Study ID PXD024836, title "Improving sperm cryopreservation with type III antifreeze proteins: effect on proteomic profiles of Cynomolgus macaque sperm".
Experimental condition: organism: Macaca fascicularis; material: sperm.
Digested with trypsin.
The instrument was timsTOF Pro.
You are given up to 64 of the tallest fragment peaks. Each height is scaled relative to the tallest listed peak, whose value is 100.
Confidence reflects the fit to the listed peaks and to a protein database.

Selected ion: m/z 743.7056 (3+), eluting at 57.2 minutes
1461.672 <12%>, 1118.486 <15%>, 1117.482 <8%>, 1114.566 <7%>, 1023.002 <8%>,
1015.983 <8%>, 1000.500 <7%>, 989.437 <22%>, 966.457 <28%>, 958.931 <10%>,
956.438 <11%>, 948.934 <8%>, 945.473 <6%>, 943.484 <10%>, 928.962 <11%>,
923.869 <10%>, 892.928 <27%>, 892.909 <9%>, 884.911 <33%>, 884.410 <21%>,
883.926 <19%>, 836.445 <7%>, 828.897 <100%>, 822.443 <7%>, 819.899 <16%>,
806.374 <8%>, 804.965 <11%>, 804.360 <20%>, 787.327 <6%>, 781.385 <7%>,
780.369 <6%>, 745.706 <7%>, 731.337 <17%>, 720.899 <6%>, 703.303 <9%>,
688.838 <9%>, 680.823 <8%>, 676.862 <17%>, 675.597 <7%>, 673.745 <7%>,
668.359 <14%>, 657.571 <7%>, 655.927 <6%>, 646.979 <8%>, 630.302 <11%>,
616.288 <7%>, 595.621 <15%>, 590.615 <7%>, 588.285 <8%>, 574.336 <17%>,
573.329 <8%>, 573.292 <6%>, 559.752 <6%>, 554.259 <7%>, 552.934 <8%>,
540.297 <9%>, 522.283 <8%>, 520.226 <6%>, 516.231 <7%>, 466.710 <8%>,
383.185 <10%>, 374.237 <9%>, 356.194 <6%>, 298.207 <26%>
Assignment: ALLFQPVTELQGQTDFEHR, 0.99
Calculated mass: 2228.1226 Da | Precursor error: -12.4 ppm | Bond coverage: 11 of 18 | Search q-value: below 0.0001 | Residues whose order the peaks leave open: A1-L2, V7-L10, F16-R19
Peak annotations: y14++ = 828.897, y15-NH3++ isotope = 884.911, y16++ = 966.457, y15++ = 892.928, b3 = 298.207, y8 = 989.437, y15-NH3++ = 884.410, y6 = 804.360, y15-H2O++ = 883.926, y14-H2O++ = 819.899, internal-PVTELQ = 668.359, internal-PVTEL = 540.297, y5 = 703.303, y7++ = 466.710, b5 = 573.329, y4 = 588.285, y17++ = 1023.002, y9 = 1117.482, y13++ = 780.369, y6-NH3 = 787.327